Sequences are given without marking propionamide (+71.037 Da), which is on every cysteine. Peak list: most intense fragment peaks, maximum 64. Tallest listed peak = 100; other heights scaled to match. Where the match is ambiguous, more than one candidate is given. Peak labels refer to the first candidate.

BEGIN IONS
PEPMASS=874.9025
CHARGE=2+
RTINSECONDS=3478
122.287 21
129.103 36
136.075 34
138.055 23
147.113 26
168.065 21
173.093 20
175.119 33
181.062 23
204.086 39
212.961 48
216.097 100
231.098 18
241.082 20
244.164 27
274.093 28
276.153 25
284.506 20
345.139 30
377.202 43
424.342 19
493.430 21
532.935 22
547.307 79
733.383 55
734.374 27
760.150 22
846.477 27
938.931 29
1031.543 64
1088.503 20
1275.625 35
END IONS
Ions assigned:
ion	m/z
y1	147.113
y2	276.153
y3	377.202
y5	547.307
y6	733.383
y7	846.477
y9	1031.543
y11	1275.625
b2	216.097
b3	345.139
y1-H2O	129.103
TE internal	231.098
Rank 1: SQEEDEGQLWGLTEK (confidence 99%)
PTMs: none; Calculated mass: 1747.7901 Da; Cleavages seen: 10 of 14; From protein: Nestin (NES, A0AAA9SDR8); Location: 493-507; Taxon: Bos taurus; Measured neutral mass: 1747.790 Da; Stretches of unproven order: S1-Q2, D5-E6, G7-Q8, G11-L12

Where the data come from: Sample organism: Bos taurus. The protein sample was treated with trypsin for digestion. Mass spectrometer: Q Exactive HF.